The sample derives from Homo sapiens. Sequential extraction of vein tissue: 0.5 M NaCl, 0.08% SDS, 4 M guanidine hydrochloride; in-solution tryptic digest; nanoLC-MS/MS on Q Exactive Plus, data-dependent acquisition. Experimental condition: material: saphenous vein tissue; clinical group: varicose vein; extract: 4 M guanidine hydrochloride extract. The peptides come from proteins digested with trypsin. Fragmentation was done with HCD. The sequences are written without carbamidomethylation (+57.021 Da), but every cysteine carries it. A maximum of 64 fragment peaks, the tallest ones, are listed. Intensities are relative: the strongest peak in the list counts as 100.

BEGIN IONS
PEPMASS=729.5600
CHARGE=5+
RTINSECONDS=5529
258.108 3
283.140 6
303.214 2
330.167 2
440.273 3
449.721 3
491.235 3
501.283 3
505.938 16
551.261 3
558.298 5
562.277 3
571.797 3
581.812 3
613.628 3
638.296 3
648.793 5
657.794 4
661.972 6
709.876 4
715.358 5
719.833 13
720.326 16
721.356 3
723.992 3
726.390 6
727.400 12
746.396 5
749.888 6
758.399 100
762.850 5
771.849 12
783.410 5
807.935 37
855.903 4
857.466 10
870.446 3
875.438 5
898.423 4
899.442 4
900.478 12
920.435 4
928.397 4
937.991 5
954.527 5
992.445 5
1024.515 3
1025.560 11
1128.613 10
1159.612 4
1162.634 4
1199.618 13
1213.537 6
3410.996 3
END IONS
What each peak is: [(258.108, "internal AEG"), (283.140, "internal PGQ"), (303.214, "y2"), (330.167, "b3"), (440.273, "y3"), (449.721, "b9^2"), (491.235, "internal PGQAH"), (505.938, "y13^3"), (562.277, "internal PGQAHA"), (581.812, "y9^2"), (648.793, "b13-H2O^2"), (657.794, "b13^2"), (709.876, "y12^2"), (727.400, "y5"), (749.888, "y13-NH3^2"), (758.399, "y13^2"), (762.850, "b15-H2O^2"), (771.849, "b15^2"), (807.935, "y14^2"), (857.466, "y15^2"), (898.423, "b9"), (954.527, "y7"), (1025.560, "y8"), (1162.634, "y9"), (1213.537, "b12")]
Top candidate: IESSSSHVAEGETLDLNCVVPGQAHAQVTWHKR with an M+1 precursor
Estimated confidence: 85%
Runners-up: none
Mods: only the fixed ones
Explained intensity: 63%
Cleavages seen: 15 of 32
Organism: Homo sapiens
Measured neutral mass: 3642.764 Da (M+1 peak)
Order not fixed by the main ion series: I1-S3, S4-A9, E10-E12, L14-D15, L16-C18, G22-A24, Q27-V28, T29-W30, K32-R33